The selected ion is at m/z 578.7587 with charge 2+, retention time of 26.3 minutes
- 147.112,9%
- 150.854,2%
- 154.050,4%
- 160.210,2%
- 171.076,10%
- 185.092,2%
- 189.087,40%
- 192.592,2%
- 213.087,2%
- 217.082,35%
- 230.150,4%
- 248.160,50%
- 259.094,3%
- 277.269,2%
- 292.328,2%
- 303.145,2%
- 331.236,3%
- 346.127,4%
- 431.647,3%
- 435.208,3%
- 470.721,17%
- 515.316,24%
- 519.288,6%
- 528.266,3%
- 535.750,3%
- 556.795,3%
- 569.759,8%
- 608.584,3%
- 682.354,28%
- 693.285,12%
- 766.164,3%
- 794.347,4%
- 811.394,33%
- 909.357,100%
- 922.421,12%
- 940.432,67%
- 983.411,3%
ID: SEEEYRDTK [0.99]
Chemical formula: C47H73N13O21 | Calculated mass: 1155.5044 Da | Mass error: -1.3 ppm | Explained intensity: 81% | Neutral mass: 1155.503 Da | Residues the ladder does not order: S1-E2, R6-D7
Annotated peaks: 147.112 is y1; 189.087 is a2; 217.082 is b2; 230.150 is y2-18; 248.160 is y2; 259.094 is internal-EE; 346.127 is b3; 470.721 is y7^2; 519.288 is y4; 569.759 is precursor-18^2; 682.354 is y5; 811.394 is y6; 909.357 is b7; 922.421 is y7-18; 940.432 is y7

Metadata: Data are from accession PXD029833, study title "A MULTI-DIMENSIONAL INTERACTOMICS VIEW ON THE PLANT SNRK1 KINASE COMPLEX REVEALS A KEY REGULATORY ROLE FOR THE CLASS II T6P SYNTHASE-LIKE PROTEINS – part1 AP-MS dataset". Sample from Arabidopsis thaliana. Proteins were digested with trypsin.